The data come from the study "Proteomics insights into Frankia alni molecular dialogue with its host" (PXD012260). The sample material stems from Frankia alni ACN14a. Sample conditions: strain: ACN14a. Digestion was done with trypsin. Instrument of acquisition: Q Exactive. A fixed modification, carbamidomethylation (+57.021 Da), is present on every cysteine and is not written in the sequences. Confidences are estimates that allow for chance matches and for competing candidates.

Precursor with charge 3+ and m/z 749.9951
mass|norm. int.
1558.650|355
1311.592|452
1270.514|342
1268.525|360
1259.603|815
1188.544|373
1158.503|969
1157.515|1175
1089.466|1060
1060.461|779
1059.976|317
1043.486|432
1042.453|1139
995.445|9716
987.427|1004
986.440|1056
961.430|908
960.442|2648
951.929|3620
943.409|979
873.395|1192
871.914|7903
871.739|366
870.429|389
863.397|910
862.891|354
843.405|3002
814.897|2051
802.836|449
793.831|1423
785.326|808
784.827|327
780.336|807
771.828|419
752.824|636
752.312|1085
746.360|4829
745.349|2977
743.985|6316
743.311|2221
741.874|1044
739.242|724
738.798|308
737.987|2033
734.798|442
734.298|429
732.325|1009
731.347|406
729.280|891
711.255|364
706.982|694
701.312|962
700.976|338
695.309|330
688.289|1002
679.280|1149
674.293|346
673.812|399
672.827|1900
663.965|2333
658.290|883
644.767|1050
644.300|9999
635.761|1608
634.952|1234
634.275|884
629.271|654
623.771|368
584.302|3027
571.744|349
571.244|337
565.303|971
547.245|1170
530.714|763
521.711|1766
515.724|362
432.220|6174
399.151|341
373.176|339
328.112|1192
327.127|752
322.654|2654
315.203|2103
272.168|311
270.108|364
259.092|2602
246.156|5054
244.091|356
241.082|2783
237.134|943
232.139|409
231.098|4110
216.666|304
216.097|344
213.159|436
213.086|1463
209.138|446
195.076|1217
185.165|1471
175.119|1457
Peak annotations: 175.119 y1+ | 246.156 y2+ | 432.220 y4+ | 547.245 y5+ | 644.300 y6+ | 322.654 y6++ | 745.349 y7+ | 373.176 y7++ | 873.395 y8+ | 960.442 y9+ | 1089.466 y10+ | 1188.544 y11+ | 672.827 y12++ | 746.360 y13++ | 814.897 y14++ | 843.405 y15++ | 871.914 y16++ | 951.929 y17++ | 634.952 y17+++ | 995.445 y18++ | 663.965 y18+++ | 1059.976 y19++ | 706.982 y19+++ | 259.092 b2+ | 530.714 b9++ | 644.767 b11++ | 688.289 b12++ | 752.312 b13++ | 802.836 b14++ | 943.409 y9-NH3+ | 862.891 y16-H2O++ | 863.397 y16-NH3++ | 986.440 y18-H2O++ | 241.082 b2-H2O+ | 328.112 b3-H2O+ | 739.242 b7-H2O+ | 521.711 b9-H2O++ | 571.244 b10-H2O++ | 571.744 b10-NH3++ | 1270.514 b11-H2O+ | 635.761 b11-H2O++ | 679.280 b12-H2O++ | 743.311 b13-H2O++ | 793.831 b14-H2O++ | 231.098 a2+ | 743.985 precursor-H2O+++ | 213.086 internal PD | 216.097 internal SQ | 270.108 internal PDG | 399.151 internal PDGE
Peptide call: EESCGGHFRVESQTPDGEAR, very strong
Mods: only the fixed ones | Calculated mass: 2246.9611 Da | Mass error: +1.1 ppm | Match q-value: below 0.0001 | Protein: succinate dehydrogenase (sdhA, Q0RE27) | Protein positions: 585-604 | Observed mass: 2246.963 Da | Order taken from the database: G17-E18